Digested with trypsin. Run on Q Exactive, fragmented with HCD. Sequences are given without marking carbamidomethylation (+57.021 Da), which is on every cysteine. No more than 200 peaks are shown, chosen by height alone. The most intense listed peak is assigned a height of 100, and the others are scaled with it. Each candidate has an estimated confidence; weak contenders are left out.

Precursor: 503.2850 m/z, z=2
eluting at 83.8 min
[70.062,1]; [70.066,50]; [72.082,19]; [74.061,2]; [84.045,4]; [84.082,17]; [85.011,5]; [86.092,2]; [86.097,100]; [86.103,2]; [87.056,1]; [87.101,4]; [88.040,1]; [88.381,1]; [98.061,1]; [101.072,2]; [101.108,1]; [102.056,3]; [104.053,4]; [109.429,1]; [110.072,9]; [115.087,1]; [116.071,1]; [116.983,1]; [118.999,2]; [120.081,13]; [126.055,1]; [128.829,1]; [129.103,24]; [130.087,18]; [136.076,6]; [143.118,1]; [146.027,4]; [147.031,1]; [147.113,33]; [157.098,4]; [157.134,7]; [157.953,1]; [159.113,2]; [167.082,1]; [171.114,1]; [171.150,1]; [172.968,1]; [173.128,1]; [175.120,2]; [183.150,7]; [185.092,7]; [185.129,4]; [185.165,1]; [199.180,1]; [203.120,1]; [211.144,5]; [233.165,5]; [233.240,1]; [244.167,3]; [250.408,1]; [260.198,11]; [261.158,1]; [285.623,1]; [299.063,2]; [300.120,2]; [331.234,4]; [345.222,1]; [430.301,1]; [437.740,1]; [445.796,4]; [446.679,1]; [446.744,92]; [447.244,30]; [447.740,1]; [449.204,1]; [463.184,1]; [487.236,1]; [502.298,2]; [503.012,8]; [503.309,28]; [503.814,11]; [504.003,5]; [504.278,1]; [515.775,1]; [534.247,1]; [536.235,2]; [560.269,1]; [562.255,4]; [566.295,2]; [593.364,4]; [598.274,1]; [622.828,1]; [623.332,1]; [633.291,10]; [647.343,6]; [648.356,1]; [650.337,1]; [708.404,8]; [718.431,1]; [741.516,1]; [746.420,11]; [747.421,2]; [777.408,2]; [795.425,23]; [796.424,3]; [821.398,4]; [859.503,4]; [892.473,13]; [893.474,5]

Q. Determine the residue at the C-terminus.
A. It is lysine (K).

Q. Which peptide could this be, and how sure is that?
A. IPSDYVAIK (confidence 99%)

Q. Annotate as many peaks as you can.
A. 70.066 [immonium P], 72.082 [immonium V], 84.082 [immonium K-NH3], 86.097 [immonium L/I], 87.101 [immonium L/I 13C], 88.040 [immonium D], 101.108 [immonium K], 129.103 [y1-H2O], 130.087 [y1-NH3], 136.076 [immonium Y], 143.118 [internal VA-CO], 147.113 [y1], 157.098 [internal PS-CO], 157.134 [internal AI-CO], 167.082 [internal PS-H2O], 171.114 [internal VA], 183.150 [a2], 185.092 [internal PS], 185.129 [internal AI], 211.144 [b2], 260.198 [y2], 300.120 [internal PSD], 331.234 [y3], 430.301 [y4], 437.740 [y8-H2O++], 446.744 [y8++], 447.244 [y8++ 13C], 449.204 [internal DYVA], 463.184 [internal PSDY], 562.255 [internal PSDYV], 593.364 [y5], 633.291 [internal PSDYVA], 708.404 [y6], 777.408 [y7-H2O], 795.425 [y7], 796.424 [y7 13C], 892.473 [y8], 893.474 [y8 13C]